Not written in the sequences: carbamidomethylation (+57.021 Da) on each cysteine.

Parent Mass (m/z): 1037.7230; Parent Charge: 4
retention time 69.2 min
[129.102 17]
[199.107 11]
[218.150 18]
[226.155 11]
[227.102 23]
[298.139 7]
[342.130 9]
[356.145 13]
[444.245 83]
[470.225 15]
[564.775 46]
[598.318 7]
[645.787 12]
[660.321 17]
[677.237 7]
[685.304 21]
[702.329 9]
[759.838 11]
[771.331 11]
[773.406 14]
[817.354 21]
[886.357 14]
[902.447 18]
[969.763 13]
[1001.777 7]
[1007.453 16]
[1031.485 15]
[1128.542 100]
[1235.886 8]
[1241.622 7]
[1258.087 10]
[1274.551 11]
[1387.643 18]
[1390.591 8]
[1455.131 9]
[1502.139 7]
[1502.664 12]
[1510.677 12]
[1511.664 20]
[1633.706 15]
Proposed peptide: KPEDWDDKEFIDDPEDKKPEGYDDIPEEITDPEAK (very likely)
PTMs: none
Molecular formula: C182H267N41O70
Calculated monoisotopic mass: 4146.8593 Da
Error: +0.9 ppm
Backbone bonds with an ion: 16 of 34
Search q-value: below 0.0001
Source protein: Calreticulin (A0A3Q7ENN1)
Protein positions: 223-257
Observed mass: 4146.863 Da
Stretches of unproven order: K1-P2, E3-D4, W5-D6, K8-F10, P14-D24, T30-D31, P32-E33, A34-K35
Marked peaks: 218.15 is y2+; 444.25 is y4+; 660.32 is y6+; 773.41 is y7+; 902.45 is y8+; 1031.49 is y9+; 1128.54 is y10+; 564.78 is y10++; 1241.62 is y11+; 1258.09 is y22++; 226.16 is b2+; 470.23 is b4+; 771.33 is b6+; 886.36 is b7+; 645.79 is b10++; 702.33 is b11++; 759.84 is b12++; 1633.71 is b13+; 817.35 is b13++; 969.76 is b24+++; 1510.68 is b25++; 1007.45 is b25+++; 129.10 is y1-H2O+; 227.10 is b4-NH3++; 298.14 is PEA internal; 342.13 is PED internal; 356.15 is PEE internal; 598.32 is PEDKK internal; 685.30 is PEEITD internal

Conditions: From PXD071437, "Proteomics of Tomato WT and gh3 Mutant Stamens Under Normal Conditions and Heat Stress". Biological source: Solanum lycopersicum. Recorded for this sample: strain: Micro-Tom; material: stamens from 10 mm floral buds. The proteins underwent trypsin digestion. Acquisition was done on Q Exactive.